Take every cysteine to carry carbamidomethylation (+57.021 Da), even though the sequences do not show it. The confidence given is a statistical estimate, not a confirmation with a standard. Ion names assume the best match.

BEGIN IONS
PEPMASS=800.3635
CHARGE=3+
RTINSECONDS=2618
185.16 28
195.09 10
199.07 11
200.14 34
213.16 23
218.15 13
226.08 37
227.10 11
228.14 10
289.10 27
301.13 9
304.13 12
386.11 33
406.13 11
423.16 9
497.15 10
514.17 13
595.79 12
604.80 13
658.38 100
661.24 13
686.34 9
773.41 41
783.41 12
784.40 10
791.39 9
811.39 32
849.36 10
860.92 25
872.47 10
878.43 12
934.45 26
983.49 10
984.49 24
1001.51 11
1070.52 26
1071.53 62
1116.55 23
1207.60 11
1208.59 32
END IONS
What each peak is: y2 +AK at 218.15; y6 at 658.38; y7 +D at 773.41; y8 +V at 872.47; y9 +E at 1001.51; y10 +D at 1116.55; y14(2+) at 811.39; y15(2+) +V at 860.92; y16(2+) +F at 934.45; y2-18 at 200.14; y9-17 at 984.49; b2-18 at 226.08; b3-18 at 386.11; b4-18 at 514.17; b5-18 at 661.24; int PE at 227.10; int CQ at 289.10
Best match: ENCQFVDFDKDEVDPETLAK (90%)
Mods: only the fixed ones
Monoisotopic mass: 2398.0635 Da
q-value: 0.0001
Precursor neutral mass: 2398.069 Da
Residues the ladder does not order: E1-Q4, D7-K10, P15-L18, A19-K20

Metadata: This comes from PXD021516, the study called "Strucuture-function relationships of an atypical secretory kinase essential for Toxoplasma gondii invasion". The sample was sourced from Toxoplasma gondii GT1. Enzymatic digestion was performed using trypsin. The data come from Q Exactive Plus.